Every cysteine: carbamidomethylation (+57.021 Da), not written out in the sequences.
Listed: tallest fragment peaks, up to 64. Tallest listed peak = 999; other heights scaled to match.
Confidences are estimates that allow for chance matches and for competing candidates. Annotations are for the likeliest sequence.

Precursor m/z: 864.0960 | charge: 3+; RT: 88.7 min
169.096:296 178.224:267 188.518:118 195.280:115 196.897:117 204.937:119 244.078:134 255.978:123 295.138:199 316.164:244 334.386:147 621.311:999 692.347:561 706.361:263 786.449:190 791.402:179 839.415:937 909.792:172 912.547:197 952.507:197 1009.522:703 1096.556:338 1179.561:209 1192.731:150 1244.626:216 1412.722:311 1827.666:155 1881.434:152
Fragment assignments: 621.31 [y4], 839.42 [y6], 1009.52 [y8], 692.35 [y5], 1096.56 [y9], 169.10 [internal PA], 706.36 [y12++], 316.16 [internal PAF], 1179.56 [b11], 952.51 [y7]
Possible sequences:
  LVDDNGGVYFVPAFSGLFAPYWR (strong, 90%)
Theoretical neutral mass: 2589.2692 Da | Matched intensity: 61% | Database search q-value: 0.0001 | Taxon: Mycolicibacterium smegmatis

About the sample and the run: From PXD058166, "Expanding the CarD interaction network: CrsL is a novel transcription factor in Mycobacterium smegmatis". Biological source: Mycolicibacterium smegmatis. Sample conditions: material: cells; genotype: ApeB-FLAG; treatment: anhydrotetracycline induction; dose: 10 ng/mL anhydrotetracycline; time: stationary phase (24 h); medium: Middlebrook 7H9 with 0.2% glycerol and 0.05% Tween 80; extract: anti-FLAG immunoprecipitation eluate. The peptides come from proteins digested with trypsin. Tandem mass spectra were obtained on Orbitrap Fusion Lumos by means of HCD fragmentation.